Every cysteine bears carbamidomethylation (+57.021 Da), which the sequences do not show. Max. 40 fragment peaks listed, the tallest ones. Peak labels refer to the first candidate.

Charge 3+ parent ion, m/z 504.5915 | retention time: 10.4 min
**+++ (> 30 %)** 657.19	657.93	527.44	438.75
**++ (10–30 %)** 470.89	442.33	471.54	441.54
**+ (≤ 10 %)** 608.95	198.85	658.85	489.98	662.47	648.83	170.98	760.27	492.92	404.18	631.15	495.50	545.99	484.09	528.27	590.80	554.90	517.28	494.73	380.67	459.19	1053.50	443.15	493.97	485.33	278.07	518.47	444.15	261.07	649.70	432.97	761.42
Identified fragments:
404.18 → y(4)+
517.28 → y(5)+
631.15 → y(6)+
1053.50 → y(10)+
527.44 → y(10)++
608.95 → y(11)++
657.19 → y(12)++
438.75 → y(12)+++
470.89 → y(13)+++
198.85 → b(2)+
459.19 → b(4)+
441.54 → b(8)++
554.90 → b(10)++
278.07 → b(3)-H2O+
170.98 → a(2)+
Likeliest peptide: TPPYPSTHNLGTAR (probable, 90%)
Modified residues: none | Elemental formula: C66H102N20O21 | Bonds covered: 7 of 13 | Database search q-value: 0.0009 | Source protein: 2-methyl-1,2-propanediol dehydrogenase (mpdB, A0A2P4RMC6)

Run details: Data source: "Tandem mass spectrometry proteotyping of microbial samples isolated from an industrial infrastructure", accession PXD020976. Digestion of the proteins employed trypsin. Instrument used: LTQ Orbitrap. MS2 resolution: low (0.5 m/z tolerance).